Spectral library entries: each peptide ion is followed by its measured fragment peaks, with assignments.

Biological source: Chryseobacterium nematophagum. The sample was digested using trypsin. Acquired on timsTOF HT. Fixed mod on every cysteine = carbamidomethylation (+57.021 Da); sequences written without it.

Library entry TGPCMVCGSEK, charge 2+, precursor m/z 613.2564
m/z=258.1380, y=13
m/z=284.1575, y=14
m/z=315.1123, y=12, ann=int(GPC)
m/z=315.1194, y=12
m/z=330.1517, y=11
m/z=351.0939, y=13
m/z=388.1630, y=22, ann=a4+
m/z=389.1378, y=21
m/z=406.6743, y=12
m/z=416.1595, y=46, ann=b4+
m/z=420.2029, y=25
m/z=420.2106, y=42, ann=y4+
m/z=451.1483, y=11
m/z=460.2059, y=11
m/z=464.7332, y=12
m/z=471.1882, y=15
m/z=471.1996, y=13
m/z=472.2013, y=14
m/z=491.2339, y=15
m/z=499.2431, y=12
m/z=525.2086, y=12, ann=y9-H2O++
m/z=526.2098, y=15
m/z=527.0069, y=19
m/z=529.1968, y=22, ann=b5-H2O+
m/z=535.2075, y=27
m/z=538.5962, y=17
m/z=539.2282, y=13
m/z=545.2186, y=11
m/z=545.2317, y=23
m/z=548.7649, y=12
m/z=553.7291, y=20, ann=y10-H2O++
m/z=562.2297, y=126, ann=y5-H2O+
m/z=562.7139, y=12
m/z=564.2865, y=26
m/z=576.5396, y=16
m/z=580.2413, y=180, ann=y5+
m/z=588.3113, y=23
m/z=590.3738, y=12
m/z=593.5989, y=13
m/z=595.7426, y=13
m/z=598.9830, y=12
m/z=599.2992, y=12
m/z=602.0609, y=13
m/z=603.7712, y=63
m/z=604.2483, y=52, ann=precursor-H2O++
m/z=607.5983, y=12
m/z=607.6105, y=13
m/z=608.2745, y=17
m/z=618.2738, y=15, ann=a6+
m/z=626.2958, y=12
m/z=632.6454, y=13
m/z=642.6593, y=12
m/z=646.2744, y=51, ann=b6+
m/z=647.3152, y=13
m/z=655.2421, y=12
m/z=656.3032, y=12
m/z=657.3269, y=13
m/z=661.3050, y=25, ann=y6-H2O+
m/z=668.3347, y=12
m/z=675.3375, y=16
m/z=679.3073, y=166, ann=y6+
m/z=679.5117, y=12
m/z=680.6415, y=15
m/z=681.2929, y=11
m/z=681.3245, y=32
m/z=691.8394, y=14
m/z=702.3411, y=18
m/z=703.6848, y=15
m/z=706.2565, y=14
m/z=714.3499, y=18
m/z=716.3400, y=25
m/z=718.0276, y=16
m/z=740.8596, y=16
m/z=748.3367, y=23
m/z=748.3449, y=25
m/z=750.9983, y=13
m/z=756.6975, y=12
m/z=772.3705, y=18
m/z=798.4130, y=16
m/z=804.9232, y=19
m/z=810.3467, y=315, ann=y7+
m/z=811.3692, y=18
m/z=812.4122, y=13
m/z=827.3939, y=13
m/z=870.3304, y=19
m/z=921.3317, y=17
m/z=952.3575, y=36, ann=y8-H2O+
m/z=970.3775, y=275, ann=y8+
m/z=970.3851, y=48
m/z=1014.4567, y=14
m/z=1067.4139, y=38
m/z=1067.4343, y=999, ann=y9+
m/z=1123.4534, y=266
m/z=1123.4877, y=40
m/z=1124.4429, y=15, ann=y10+
m/z=1141.5393, y=46
m/z=1190.4742, y=29
m/z=1224.5530, y=63
m/z=1224.6079, y=315
m/z=1225.5031, y=284, ann=precursor+
Confidence: 0.99